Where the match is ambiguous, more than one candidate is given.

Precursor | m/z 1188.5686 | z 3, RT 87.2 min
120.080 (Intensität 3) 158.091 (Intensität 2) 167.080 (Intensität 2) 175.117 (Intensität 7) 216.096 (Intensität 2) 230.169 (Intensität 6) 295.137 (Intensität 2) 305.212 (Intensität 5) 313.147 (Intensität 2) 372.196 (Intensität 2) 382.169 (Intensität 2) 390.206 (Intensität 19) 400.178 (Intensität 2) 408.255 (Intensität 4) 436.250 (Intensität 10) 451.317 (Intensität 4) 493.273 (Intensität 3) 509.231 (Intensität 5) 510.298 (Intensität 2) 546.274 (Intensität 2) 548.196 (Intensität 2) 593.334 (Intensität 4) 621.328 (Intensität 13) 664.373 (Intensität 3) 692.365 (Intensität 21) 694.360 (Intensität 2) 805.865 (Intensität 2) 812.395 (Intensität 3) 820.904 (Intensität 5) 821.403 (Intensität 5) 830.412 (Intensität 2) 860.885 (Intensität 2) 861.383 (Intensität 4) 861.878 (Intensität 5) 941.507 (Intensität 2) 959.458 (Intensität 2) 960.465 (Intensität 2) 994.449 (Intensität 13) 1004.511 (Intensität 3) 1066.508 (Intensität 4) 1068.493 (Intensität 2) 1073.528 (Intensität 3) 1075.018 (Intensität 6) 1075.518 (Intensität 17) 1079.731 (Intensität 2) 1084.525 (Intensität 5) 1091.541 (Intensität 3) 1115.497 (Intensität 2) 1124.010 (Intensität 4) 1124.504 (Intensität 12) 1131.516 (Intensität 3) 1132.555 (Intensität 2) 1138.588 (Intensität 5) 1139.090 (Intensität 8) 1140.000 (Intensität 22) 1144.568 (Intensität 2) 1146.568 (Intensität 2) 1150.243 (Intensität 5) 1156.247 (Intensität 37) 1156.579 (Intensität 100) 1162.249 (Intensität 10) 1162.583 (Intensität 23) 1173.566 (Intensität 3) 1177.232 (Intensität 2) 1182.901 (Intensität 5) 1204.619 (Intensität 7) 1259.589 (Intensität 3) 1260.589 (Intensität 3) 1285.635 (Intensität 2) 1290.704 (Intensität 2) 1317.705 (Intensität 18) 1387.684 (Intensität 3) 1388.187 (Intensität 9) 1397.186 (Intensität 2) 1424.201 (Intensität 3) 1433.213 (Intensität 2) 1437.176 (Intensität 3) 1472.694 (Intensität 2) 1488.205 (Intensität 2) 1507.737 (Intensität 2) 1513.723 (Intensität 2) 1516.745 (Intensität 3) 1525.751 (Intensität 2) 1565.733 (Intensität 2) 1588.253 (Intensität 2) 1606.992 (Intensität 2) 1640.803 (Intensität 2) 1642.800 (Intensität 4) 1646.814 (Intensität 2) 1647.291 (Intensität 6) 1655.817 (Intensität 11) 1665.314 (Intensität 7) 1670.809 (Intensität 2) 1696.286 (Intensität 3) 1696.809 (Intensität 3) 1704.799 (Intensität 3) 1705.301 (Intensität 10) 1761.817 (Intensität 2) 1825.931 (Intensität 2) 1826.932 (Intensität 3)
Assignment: (tmtpro)-MGQAPSQSLLPPAQDQPRS(ph)PVPSAFSDQSR 98%
Molecular formula: C143[13C]7H241N42[15N]2O52PS
Mass error: -10.1 ppm
Explained intensity: 40%
Cleavages seen: 13 of 29
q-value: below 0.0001
Protein: Serine/arginine repetitive matrix protein 2 (SRRM2, Q9UQ35)
Organism: Homo sapiens
Order not shown by the fragments: P5-Q7, P11-D15, P17-V21, P22-D27, Q28-S29
Ion assignments:
- y1, 175.117
- y3, 390.206
- y9, 994.449
- y14^2, 805.865
- y20^2, 1124.010
- b1, 436.250
- b2, 493.273
- b3, 621.328
- b4, 692.365
- b7, 1004.511
- b8, 1091.541
- b9, 1204.619
- b10, 1317.705
- b15, 1825.931
- b21^2, 1285.635
- y1-NH3, 158.091
- y3-H2O, 372.196
- y10-H2O, 1075.518
- y12-H3PO4, 1259.589
- y15-H3PO4, 1640.803
- y15-H3PO4^2, 820.904
- y15-H2O^2, 860.885
- y15-NH3^2, 861.383
- y20-H3PO4^2, 1075.018
- y20-NH3^2, 1115.497
- y26-H3PO4^2, 1387.684
- b8-H2O, 1073.528
- b19-H3PO4^2, 1138.588
- a1, 408.255
- a3, 593.334
- a4, 664.373
- prec-NH3^3, 1182.901
- internal PSQ-H2O, 295.137
- internal PSQ, 313.147
- internal PSQS, 400.178
- internal PPAQD, 509.231
- imm(F), 120.080
- whole tag, 305.212
- y15-H3PO4^2 isotope, 821.403
- y15-NH3^2 isotope, 861.878
- b19-H3PO4^2 isotope, 1139.090
- y12-H3PO4 isotope, 1260.589
- b15 isotope, 1826.932

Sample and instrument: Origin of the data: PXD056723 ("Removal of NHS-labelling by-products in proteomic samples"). Species listed for the study: Homo sapiens and Bos taurus. Conditions of this sample: strain: Expi293; material: cell line tryptic peptides; treatment: pooled quench conditions; extract: phosphopeptide enriched (Zr IMAC); pooled channels: Tris, hydroxylamine, methylamine quench. Proteins were digested with trypsin. Measured on Orbitrap Ascend (HCD).